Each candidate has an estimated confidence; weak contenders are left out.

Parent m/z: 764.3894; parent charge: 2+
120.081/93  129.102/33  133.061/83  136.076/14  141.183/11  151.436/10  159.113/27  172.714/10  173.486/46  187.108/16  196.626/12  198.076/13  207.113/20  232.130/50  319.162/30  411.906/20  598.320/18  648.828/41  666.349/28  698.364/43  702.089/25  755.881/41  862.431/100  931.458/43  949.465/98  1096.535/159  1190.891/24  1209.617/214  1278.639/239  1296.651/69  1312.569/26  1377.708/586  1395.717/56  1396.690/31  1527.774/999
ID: KIYNEDVSFLSVN
How sure: 99%
Other contenders: none found
Mods: none
Chemical formula: C69H106N16O23
Precursor error: +1.7 ppm
Share of listed intensity explained: 91%
Backbone bonds with an ion: 6 of 12
Taxon: Homo sapiens
Order not shown by the fragments: K1-V7
Matched peaks:
120.081/93 [imm(F)]  129.102/33 [?]  133.061/83 [y1]  136.076/14 [imm(Y)]  141.183/11 [?]  151.436/10 [?]  159.113/27 [int(VS-CO)]  172.714/10 [?]  173.486/46 [?]  187.108/16 [int(VS)]  196.626/12 [?]  198.076/13 [?]  207.113/20 [?]  232.130/50 [y2]  319.162/30 [y3]  411.906/20 [?]  598.320/18 [?]  648.828/41 [b11^2]  666.349/28 [y6]  698.364/43 [b12^2]  702.089/25 [?]  755.881/41 [prec-NH3^2]  862.431/100 [b7]  931.458/43 [b8-H2O]  949.465/98 [b8]  1096.535/159 [b9]  1190.891/24 [?]  1209.617/214 [b10]  1278.639/239 [b11-H2O]  1296.651/69 [b11]  1312.569/26 [?]  1377.708/586 [b12-H2O]  1395.717/56 [b12]  1396.690/31 [?]  1527.774/999 [prec]

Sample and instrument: The sample derives from Homo sapiens. Conditions of this sample: run type: fraction series; strain: SK-N-MC expressing HLA-A*02:01; material: cells; health: Ewing sarcoma; treatment: untreated; extract: HLA class I peptides (bb7.2 immunoprecipitation); fraction: 4. Keep in mind that nobody digested this sample with a protease before measuring it. Instrument of acquisition: Orbitrap Fusion.